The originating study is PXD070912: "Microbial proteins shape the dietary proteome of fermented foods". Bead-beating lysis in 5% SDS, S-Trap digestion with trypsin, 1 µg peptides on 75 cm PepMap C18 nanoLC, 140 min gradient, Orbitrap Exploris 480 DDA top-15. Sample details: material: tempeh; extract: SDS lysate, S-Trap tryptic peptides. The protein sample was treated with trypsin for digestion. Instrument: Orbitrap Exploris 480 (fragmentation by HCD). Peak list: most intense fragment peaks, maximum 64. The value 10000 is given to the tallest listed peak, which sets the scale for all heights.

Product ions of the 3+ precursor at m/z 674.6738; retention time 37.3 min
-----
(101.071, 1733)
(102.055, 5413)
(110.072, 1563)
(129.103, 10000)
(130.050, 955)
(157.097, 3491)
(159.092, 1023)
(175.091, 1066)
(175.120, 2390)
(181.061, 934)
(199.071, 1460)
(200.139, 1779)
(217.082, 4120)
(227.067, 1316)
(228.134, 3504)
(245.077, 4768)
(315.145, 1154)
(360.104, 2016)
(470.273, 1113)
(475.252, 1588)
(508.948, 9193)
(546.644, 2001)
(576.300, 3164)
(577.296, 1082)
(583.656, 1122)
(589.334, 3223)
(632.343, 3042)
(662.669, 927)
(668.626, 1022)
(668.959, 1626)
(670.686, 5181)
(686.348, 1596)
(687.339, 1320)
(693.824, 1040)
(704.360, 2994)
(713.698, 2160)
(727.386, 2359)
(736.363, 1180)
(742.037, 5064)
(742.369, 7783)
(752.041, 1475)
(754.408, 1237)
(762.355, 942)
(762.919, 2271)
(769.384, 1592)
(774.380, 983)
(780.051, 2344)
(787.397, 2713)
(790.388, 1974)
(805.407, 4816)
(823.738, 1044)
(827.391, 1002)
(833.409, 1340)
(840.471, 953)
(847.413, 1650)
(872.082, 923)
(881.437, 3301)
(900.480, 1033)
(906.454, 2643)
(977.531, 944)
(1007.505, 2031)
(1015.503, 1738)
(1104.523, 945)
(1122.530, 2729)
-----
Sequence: AKQAASETLN[+0.9840]TTTQTAQEK
P(correct): 99%
Modifications: deamidation on N10; Elemental formula: C82H140N24O35; Monoisotopic mass: 2020.9913 Da; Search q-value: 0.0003
Peak identities:
475.252	y4+
576.300	y5+
704.360	y6+
805.407	y7+
906.454	y8+
1007.505	y9+
1122.530	y10+
200.139	b2+
470.273	b5+
686.348	b7+
787.397	b8+
900.480	b9+
1015.503	b10+
774.380	b15++
129.103	y1-H2O+
687.339	y6-NH3+
1104.523	y10-H2O+
769.384	b8-H2O+
101.071	immonium Q
102.055	immonium E